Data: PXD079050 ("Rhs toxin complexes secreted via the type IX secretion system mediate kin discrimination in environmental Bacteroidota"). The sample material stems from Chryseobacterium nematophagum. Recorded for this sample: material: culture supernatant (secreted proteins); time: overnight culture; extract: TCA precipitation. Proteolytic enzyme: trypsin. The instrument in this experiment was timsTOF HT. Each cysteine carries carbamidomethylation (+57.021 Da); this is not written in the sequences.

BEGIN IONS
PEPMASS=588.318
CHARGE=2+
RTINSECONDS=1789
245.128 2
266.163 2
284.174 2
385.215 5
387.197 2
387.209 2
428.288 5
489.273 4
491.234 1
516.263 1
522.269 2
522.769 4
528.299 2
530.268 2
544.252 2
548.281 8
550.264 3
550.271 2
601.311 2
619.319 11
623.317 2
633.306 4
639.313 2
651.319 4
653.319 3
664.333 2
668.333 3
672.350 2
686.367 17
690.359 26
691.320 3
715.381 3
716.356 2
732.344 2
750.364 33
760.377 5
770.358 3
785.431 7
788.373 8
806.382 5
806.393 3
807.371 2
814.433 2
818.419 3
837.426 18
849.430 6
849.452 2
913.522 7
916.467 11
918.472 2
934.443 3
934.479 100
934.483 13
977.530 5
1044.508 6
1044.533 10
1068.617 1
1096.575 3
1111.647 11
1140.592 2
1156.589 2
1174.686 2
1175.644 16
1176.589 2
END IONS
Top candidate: IQPFAAYTHK [near certain, 99%]
Calculated monoisotopic mass: 1174.6135 Da; Bond coverage: 7 of 9; Order taken from the database: I1-Q2, H9-K10
Peaks accounted for:
245.128,internal-PF
266.163,y2-H2O
284.174,y2
385.215,y3
522.769,y9-H2O 2+
530.268,y4-H2O
548.281,y4
550.264,internal-PFAAY
601.311,y5-H2O
619.319,y5
651.319,internal-PFAAYT
672.350,y6-H2O
690.359,y6
837.426,y7
916.467,y8-H2O
934.479,y8
1044.533,y9-H2O